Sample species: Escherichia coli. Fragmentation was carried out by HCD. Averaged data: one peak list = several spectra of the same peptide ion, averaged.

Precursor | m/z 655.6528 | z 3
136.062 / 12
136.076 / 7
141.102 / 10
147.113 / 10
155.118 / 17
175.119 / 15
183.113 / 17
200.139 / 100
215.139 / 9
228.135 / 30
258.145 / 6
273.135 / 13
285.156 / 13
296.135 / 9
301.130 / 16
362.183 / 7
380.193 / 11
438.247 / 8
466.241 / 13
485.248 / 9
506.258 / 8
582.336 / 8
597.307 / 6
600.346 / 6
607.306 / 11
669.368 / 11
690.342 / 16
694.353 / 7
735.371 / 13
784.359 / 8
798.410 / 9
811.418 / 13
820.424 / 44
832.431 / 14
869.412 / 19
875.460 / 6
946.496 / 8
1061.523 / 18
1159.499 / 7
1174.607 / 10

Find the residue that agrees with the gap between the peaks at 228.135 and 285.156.
They sit 57.021 apart, and that matches glycine (G) (residue mass 57.021).

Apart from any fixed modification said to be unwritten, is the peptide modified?
Yes, report phosphorylation on T13.

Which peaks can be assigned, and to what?
ion	m/z
y1	175.119
a2	200.139
b2	228.135
internal-GIS	258.145
b3	285.156
internal-SAH	296.135
y4	506.258
y5	607.306
y6-98	690.342
y14-98(2+)	735.371
y14(2+)	784.359
y16-98(2+)	820.424
y16(2+)	869.412
y8-98	875.460
y9-98	946.496
y10-98	1061.523
y10	1159.499
y11-98	1174.607

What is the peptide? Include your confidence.
NIGISAHIDAGKT[Phospho]TTTER
Probability: 0.85
Other possibilities: NIGISAHIDAGKTT[Phospho]TTER, 0.10

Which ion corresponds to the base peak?
The annotation at m/z 200.139 is a2, which stands for the first 2 residues (NI), charge 1+, minus CO.

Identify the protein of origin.
Elongation factor G (fusA, P0A6M8), residues 12 to 29.

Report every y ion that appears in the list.
y1, y4, y5, y10, y14 and y16.